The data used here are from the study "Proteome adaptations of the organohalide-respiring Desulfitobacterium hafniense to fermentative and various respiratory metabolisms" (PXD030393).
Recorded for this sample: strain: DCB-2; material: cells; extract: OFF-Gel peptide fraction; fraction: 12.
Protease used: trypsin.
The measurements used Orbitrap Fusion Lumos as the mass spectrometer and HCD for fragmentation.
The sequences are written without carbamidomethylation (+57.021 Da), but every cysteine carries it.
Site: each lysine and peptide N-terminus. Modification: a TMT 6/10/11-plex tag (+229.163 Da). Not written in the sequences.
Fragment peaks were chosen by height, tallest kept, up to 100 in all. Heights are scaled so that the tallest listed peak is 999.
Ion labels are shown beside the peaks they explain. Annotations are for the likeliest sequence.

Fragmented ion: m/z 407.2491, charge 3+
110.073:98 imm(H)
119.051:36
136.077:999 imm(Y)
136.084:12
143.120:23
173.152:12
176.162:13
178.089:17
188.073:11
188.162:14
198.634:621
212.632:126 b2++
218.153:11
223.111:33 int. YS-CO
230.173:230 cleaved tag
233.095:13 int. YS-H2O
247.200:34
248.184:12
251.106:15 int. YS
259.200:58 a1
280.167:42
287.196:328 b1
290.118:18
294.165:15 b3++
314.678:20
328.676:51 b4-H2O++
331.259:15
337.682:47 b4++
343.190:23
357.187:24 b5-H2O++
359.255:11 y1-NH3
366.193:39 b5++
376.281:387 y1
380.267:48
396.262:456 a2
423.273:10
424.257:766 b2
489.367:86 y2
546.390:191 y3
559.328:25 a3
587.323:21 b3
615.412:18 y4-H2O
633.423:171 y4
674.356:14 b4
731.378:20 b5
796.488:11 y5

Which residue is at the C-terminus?
Residue: lysine (K).

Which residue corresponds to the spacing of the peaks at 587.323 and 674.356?
The gap is 87.033, which matches serine (S), residue mass 87.032.

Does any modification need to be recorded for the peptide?
No, nothing to report.

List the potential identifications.
GHYSGLK 99%

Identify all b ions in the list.
b1, b2, b3, b4 and b5.

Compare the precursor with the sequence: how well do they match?
Error +10.5 ppm vs. calculated m/z 407.2448.

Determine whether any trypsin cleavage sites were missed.
No missed cleavages.